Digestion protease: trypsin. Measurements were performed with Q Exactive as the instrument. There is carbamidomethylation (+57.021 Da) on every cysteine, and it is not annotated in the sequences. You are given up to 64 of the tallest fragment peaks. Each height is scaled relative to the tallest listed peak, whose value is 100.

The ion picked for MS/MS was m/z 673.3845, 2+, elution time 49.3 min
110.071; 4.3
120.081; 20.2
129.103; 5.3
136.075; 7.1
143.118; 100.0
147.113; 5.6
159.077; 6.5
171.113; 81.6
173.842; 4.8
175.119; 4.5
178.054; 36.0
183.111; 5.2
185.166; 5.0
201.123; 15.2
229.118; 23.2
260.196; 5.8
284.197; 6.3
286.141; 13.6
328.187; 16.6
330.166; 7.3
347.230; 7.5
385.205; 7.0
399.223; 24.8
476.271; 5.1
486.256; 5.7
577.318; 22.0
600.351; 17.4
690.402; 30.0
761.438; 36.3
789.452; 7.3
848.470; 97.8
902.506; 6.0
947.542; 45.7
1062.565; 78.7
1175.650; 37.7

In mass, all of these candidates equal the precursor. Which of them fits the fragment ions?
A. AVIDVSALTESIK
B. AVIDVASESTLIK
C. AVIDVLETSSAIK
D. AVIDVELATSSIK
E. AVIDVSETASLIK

Choice A (AVIDVSALTESIK). Matches (b and y ions) = 14 for A, 10 for B, 9 for C, 10 for D and 10 for E.

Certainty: 99%
Explained peaks:
y1	147.113
y2	260.196
y3	347.230
y4	476.271
y5	577.318
y6	690.402
y7	761.438
y8	848.470
y9	947.542
y10	1062.565
y11	1175.650
b2	171.113
b3	284.197
b4	399.223
y1-H2O	129.103
a2	143.118
int SA	159.077
int SI-H2O	183.111
int SI	201.123
int ID	229.118
int VID	328.187
int ESI	330.166